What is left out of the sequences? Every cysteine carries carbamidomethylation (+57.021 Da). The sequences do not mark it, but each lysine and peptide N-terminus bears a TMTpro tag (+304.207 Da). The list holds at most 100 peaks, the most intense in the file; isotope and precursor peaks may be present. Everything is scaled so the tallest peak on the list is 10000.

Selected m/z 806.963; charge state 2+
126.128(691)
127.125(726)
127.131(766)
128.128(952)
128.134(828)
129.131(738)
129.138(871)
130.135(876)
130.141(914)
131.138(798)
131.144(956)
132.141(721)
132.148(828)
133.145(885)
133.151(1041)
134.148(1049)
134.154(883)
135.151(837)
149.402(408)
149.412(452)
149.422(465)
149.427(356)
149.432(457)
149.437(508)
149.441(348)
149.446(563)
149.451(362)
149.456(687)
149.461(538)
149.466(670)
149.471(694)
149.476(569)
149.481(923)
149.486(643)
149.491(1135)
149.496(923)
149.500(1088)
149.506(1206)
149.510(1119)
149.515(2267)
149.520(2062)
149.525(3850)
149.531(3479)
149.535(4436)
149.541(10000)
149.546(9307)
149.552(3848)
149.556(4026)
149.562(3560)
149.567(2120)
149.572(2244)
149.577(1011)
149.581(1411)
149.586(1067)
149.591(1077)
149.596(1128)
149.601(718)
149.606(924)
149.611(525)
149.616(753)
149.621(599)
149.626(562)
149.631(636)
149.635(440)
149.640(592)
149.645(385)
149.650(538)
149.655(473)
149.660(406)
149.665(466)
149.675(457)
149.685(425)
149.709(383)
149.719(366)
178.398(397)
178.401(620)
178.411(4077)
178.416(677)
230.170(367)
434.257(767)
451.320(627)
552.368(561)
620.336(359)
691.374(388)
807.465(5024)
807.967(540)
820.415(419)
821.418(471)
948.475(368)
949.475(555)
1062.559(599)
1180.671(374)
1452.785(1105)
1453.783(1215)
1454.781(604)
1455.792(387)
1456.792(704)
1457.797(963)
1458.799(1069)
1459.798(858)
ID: EWAEQLTK, probability 0.90
Modified residues: only the fixed ones
Formula: C61[13C]14H119N13[15N]4O21
Theoretical neutral mass: 1611.9118 Da
Cleavages seen: 7 of 7
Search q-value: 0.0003
Protein match: SURP and G-patch domain-containing protein 1 (SUGP1, Q8IWZ8)
Residues: 510-517
Observed mass: 1611.911 Da
Order not shown by the fragments: none
Assignments: [(451.320, "y1 +K"), (552.368, "y2 +T"), (434.257, "b1 +E"), (620.336, "b2 +W"), (691.374, "b3 +A"), (820.415, "b4 +E"), (948.475, "b5 +Q"), (126.128, "reporter"), (127.125, "reporter"), (127.131, "reporter"), (128.128, "reporter"), (128.134, "reporter"), (129.131, "reporter"), (129.138, "reporter"), (130.135, "reporter"), (130.141, "reporter"), (131.138, "reporter"), (131.144, "reporter"), (132.141, "reporter"), (132.148, "reporter"), (133.145, "reporter"), (133.151, "reporter"), (134.148, "reporter"), (134.154, "reporter"), (135.151, "reporter")]

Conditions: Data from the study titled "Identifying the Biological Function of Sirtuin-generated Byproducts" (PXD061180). Species sampled: Homo sapiens. Proteins were subjected to digestion with trypsin. These are HCD spectra acquired on Orbitrap Fusion Lumos.